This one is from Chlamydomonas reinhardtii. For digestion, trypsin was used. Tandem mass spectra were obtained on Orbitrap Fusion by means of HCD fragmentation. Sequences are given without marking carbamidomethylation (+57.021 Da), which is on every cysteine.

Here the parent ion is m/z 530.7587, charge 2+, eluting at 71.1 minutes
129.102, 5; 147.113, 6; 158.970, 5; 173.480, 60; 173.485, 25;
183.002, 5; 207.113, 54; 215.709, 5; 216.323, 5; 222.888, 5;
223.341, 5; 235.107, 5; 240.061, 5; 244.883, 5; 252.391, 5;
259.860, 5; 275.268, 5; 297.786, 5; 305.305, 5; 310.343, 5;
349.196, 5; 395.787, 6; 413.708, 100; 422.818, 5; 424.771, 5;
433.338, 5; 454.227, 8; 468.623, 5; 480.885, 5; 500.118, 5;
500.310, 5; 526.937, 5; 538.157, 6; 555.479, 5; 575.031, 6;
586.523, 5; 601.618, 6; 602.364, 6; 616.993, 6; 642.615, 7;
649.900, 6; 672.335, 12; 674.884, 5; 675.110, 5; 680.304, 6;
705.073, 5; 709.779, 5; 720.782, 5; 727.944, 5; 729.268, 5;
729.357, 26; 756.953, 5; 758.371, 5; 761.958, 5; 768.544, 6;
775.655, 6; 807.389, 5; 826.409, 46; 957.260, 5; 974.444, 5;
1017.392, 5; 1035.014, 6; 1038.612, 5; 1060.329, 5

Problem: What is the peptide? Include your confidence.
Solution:
1. SFPGAFSGYK, 0.99

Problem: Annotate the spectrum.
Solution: y(1) at 147.113; y(4) at 454.227; y(6) at 672.335; y(7) at 729.357; y(8) at 826.409; y(8)^2+ at 413.708; b(2) at 235.107; y(1)-18 at 129.102; a(2) at 207.113

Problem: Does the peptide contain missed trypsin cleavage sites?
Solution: No missed cleavages.

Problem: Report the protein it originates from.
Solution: 4-hydroxy-tetrahydrodipicolinate reductase (CHLRE_14g627850v5, A0A2K3CYH1), residues 176 to 185.

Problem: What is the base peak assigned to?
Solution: The m/z 413.708 peak is y(8)^2+, meaning the last 8 residues (PGAFSGYK), charge 2+.

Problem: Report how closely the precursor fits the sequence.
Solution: Calc. m/z 530.7585, error +0.3 ppm.